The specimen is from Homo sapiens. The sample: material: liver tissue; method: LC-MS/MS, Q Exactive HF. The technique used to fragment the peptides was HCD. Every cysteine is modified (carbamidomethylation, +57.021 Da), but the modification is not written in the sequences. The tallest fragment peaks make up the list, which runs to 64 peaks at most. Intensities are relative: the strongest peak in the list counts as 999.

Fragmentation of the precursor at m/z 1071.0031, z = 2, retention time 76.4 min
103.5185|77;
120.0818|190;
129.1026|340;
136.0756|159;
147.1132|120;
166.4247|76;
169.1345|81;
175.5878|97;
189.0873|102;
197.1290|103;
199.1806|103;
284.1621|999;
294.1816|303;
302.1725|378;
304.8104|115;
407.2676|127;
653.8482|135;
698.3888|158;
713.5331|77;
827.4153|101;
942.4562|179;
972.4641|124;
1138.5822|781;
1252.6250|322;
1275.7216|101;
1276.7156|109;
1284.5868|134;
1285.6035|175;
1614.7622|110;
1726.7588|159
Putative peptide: STIIDDEDNPVDEYQIFK
Estimated probability: 99%
Formula: C94H141N21O36
Calculated monoisotopic mass: 2139.9848 Da
Error: +3.2 ppm
Backbone bonds with an ion: 10 of 17
From protein: Importin-7 (IPO7, O95373)
Residues: 946-963
Observed mass: 2139.992 Da
Ions assigned:
103.5185|77 "unassigned";
120.0818|190 "immonium F";
129.1026|340 "y1-H2O+";
136.0756|159 "immonium Y";
147.1132|120 "y1+";
166.4247|76 "unassigned";
169.1345|81 "internal PV-CO";
175.5878|97 "unassigned";
189.0873|102 "b2+";
197.1290|103 "internal PV";
199.1806|103 "unassigned";
284.1621|999 "b3-H2O+";
294.1816|303 "y2+";
302.1725|378 "b3+";
304.8104|115 "unassigned";
407.2676|127 "y3+";
653.8482|135 "unassigned";
698.3888|158 "y5+";
713.5331|77 "unassigned";
827.4153|101 "unassigned";
942.4562|179 "y7+";
972.4641|124 "unassigned";
1138.5822|781 "y9+";
1252.6250|322 "y10+";
1275.7216|101 "unassigned";
1276.7156|109 "unassigned";
1284.5868|134 "unassigned";
1285.6035|175 "unassigned";
1614.7622|110 "unassigned";
1726.7588|159 "y14+"